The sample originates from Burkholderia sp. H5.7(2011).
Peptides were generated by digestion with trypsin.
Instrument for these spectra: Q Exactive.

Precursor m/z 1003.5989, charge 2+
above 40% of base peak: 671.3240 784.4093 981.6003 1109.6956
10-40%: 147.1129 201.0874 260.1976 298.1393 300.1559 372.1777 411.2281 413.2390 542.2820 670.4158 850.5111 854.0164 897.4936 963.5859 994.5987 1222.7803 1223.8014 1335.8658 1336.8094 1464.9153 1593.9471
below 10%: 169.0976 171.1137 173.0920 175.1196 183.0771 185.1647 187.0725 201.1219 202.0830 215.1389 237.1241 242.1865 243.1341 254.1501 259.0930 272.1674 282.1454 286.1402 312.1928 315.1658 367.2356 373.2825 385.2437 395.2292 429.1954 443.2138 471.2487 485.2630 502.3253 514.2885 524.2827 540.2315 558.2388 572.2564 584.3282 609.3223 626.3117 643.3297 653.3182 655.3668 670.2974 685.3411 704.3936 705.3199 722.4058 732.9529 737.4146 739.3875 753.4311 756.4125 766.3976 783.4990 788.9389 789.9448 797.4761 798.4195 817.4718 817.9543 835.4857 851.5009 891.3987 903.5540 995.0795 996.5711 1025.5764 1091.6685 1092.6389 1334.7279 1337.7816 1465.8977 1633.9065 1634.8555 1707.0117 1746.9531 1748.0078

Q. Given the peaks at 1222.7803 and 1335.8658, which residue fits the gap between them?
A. With a residue mass of 113.0841, leucine or isoleucine (L/I) matches the gap of 113.0855.

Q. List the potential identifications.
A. EAVIEEIIKPTLPAELIK - 0.99

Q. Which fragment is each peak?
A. y1 147.1129 | internal PA 169.0976 | internal AV 171.1137 | a2 173.0920 | b2-H2O 183.0771 | b2 201.0874 | internal TL 215.1389 | y2-H2O 242.1865 | internal IE 243.1341 | internal EE 259.0930 | y2 260.1976 | b3-H2O 282.1454 | internal PAE 298.1393 | b3 300.1559 | internal PTL 312.1928 | internal IEE 372.1777 | y3 373.2825 | a4 385.2437 | b4-H2O 395.2292 | b4 413.2390 | internal VIEE 471.2487 | internal IEEI 485.2630 | y4 502.3253 | a5 514.2885 | b5 542.2820 | internal PTLPAE 609.3223 | a6 643.3297 | b6-H2O 653.3182 | y6 670.4158 | b6 671.3240 | y13^2 732.9529 | a7 756.4125 | b7-H2O 766.3976 | y7 783.4990 | b7 784.4093 | y14^2 797.4761 | y15^2 854.0164 | b8 897.4936 | y16^2 903.5540 | y9-H2O 963.5859 | y9 981.6003 | p-H2O^2 994.5987 | p-NH3^2 995.0795 | y10 1109.6956 | y11 1222.7803 | y12 1335.8658 | y13 1464.9153 | y14 1593.9471 | b15 1633.9065